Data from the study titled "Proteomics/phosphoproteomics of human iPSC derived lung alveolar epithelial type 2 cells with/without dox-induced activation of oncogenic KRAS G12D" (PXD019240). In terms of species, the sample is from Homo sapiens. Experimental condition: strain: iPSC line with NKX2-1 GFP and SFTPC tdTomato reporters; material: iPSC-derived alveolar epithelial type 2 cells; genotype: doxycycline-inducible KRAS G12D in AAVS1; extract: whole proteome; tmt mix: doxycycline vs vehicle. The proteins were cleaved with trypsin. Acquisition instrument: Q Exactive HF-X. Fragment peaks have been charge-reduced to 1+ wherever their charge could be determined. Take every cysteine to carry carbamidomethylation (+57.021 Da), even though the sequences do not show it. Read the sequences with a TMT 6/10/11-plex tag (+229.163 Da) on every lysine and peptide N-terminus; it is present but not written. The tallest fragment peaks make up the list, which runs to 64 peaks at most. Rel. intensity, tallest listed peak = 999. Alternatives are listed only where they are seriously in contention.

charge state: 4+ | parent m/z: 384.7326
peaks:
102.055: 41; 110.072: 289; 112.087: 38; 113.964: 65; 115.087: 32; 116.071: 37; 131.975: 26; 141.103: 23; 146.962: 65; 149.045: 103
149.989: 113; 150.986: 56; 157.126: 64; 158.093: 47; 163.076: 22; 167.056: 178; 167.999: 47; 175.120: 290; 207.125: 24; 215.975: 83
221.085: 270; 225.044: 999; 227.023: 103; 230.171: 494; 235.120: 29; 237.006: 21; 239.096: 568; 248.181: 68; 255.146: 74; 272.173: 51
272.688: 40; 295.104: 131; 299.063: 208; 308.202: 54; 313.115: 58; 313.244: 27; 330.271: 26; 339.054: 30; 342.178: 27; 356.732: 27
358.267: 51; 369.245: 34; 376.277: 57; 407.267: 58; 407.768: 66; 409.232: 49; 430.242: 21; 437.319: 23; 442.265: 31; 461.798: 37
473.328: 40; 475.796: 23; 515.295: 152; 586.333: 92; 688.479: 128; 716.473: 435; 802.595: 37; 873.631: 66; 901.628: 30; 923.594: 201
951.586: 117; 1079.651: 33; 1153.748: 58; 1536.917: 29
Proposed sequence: EKPHAGVSPR, 99%
Chemical formula: C62[13C]8H116N18[15N]2O18 | Explained intensity: 33% | Bonds covered: 6 of 9 | From protein: Lysine-specific demethylase 9 (RSBN1, Q5VWQ0) | Taxon: Homo sapiens | Neutral mass: 1534.901 Da
Fragment matches: intact tag (230.17); b2 (716.47); y1 (175.12); immonium H (110.07); y5 (515.30); a2 (688.48); y6 (586.33); y2-NH3 (255.15); b3++ (407.27); y2 (272.17); y1-NH3 (158.09); immonium E (102.06); immonium R-NH3 (112.09); y3-NH3 (342.18); b4++ (475.80)